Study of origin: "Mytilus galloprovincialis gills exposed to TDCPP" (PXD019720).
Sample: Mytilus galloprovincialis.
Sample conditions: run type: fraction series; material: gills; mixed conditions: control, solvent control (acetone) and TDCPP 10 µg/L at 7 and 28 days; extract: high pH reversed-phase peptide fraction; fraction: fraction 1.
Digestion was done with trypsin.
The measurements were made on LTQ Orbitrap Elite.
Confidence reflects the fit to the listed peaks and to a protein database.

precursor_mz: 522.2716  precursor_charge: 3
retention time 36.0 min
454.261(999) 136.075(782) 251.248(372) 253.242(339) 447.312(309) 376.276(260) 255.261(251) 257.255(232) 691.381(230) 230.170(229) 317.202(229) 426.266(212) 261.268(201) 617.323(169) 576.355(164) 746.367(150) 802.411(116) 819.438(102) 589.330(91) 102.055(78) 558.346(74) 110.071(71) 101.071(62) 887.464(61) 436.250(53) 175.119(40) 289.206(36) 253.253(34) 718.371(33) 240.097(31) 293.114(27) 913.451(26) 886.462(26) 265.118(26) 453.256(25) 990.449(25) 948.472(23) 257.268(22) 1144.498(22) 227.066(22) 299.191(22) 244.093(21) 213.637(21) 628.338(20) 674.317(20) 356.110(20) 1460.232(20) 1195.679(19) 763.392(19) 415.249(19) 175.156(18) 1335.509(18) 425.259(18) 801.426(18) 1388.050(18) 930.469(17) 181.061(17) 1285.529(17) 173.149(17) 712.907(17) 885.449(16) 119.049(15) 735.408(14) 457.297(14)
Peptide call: (+229.16)-SHYEQDEAK(+229.16)
Probability correct: 99%
Formula: C62[13C]8H107N15[15N]2O23
Precursor mass error: -0.3 ppm
Matched intensity: 68%
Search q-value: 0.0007
Species: Mytilus galloprovincialis
Measured neutral mass: 1563.793 Da
Fragment ions:
454.261(999)[b2] 136.075(782)[immonium Y] 251.248(372)[unassigned] 253.242(339)[unassigned] 447.312(309)[y2] 376.276(260)[y1] 255.261(251)[unassigned] 257.255(232)[unassigned] 691.381(230)[y4] 230.170(229)[intact tag] 317.202(229)[b1] 426.266(212)[a2] 261.268(201)[unassigned] 617.323(169)[b3] 576.355(164)[y3] 746.367(150)[b4] 802.411(116)[y5-NH3] 819.438(102)[y5] 589.330(91)[a3] 102.055(78)[immonium E] 558.346(74)[y3-H2O] 110.071(71)[immonium H] 101.071(62)[immonium Q] 887.464(61)[unassigned] 436.250(53)[b2-H2O] 175.119(40)[unassigned] 289.206(36)[a1] 253.253(34)[unassigned] 718.371(33)[a4] 240.097(31)[unassigned] 293.114(27)[internal YE] 913.451(26)[unassigned] 886.462(26)[unassigned] 265.118(26)[internal YE-CO] 453.256(25)[unassigned] 990.449(25)[unassigned] 948.472(23)[unassigned] 257.268(22)[unassigned] 1144.498(22)[unassigned] 227.066(22)[unassigned] 299.191(22)[unassigned] 244.093(21)[internal QD] 213.637(21)[unassigned] 628.338(20)[unassigned] 674.317(20)[unassigned] 356.110(20)[unassigned] 1460.232(20)[unassigned] 1195.679(19)[unassigned] 763.392(19)[unassigned] 415.249(19)[unassigned] 175.156(18)[unassigned] 1335.509(18)[unassigned] 425.259(18)[unassigned] 801.426(18)[y5-H2O] 1388.050(18)[unassigned] 930.469(17)[y6-H2O] 181.061(17)[unassigned] 1285.529(17)[unassigned] 173.149(17)[unassigned] 712.907(17)[unassigned] 885.449(16)[unassigned] 119.049(15)[unassigned] 735.408(14)[unassigned] 457.297(14)[unassigned]